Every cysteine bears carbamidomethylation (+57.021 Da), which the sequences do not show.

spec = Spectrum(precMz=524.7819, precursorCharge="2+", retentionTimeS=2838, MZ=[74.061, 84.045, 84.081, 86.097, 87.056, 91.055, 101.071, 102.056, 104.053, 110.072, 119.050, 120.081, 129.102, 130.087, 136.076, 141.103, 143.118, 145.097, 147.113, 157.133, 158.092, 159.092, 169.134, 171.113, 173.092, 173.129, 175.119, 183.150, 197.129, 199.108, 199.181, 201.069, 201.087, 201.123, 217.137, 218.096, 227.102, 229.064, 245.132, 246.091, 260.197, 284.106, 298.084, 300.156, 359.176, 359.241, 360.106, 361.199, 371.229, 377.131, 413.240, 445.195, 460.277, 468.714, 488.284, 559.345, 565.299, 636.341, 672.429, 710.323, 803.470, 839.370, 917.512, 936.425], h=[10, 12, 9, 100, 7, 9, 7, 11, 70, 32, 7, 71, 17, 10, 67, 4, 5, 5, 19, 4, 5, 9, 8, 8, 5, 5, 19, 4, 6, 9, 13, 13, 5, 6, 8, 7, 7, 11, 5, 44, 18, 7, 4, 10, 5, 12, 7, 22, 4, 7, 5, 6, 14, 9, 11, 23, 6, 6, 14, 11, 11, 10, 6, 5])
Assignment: MNMLVAELK
Conf.: 99%
Modifications: none
Cleavages seen: 7 of 8
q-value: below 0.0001
Measured neutral mass: 1047.549 Da
Peaks accounted for:
* 84.045 = immonium E-H2O
* 84.081 = immonium K-NH3
* 86.097 = immonium L/I
* 87.056 = immonium N
* 102.056 = immonium E
* 104.053 = immonium M
* 129.102 = y(1)-H2O+
* 130.087 = y(1)-NH3+
* 143.118 = internal VA-CO
* 147.113 = y(1)+
* 171.113 = internal VA
* 173.092 = internal AE-CO
* 201.087 = internal AE
* 217.137 = internal ML-CO
* 218.096 = a(2)+
* 229.064 = b(2)-NH3+
* 245.132 = internal ML
* 246.091 = b(2)+
* 260.197 = y(2)+
* 300.156 = internal VAE
* 359.176 = internal NML
* 360.106 = b(3)-NH3+
* 371.229 = y(3)-H2O+
* 377.131 = b(3)+
* 413.240 = internal LVAE
* 460.277 = y(4)+
* 559.345 = y(5)+
* 672.429 = y(6)+
* 803.470 = y(7)+
* 917.512 = y(8)+

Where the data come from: The proteins were cleaved with trypsin. Acquired with HCD fragmentation.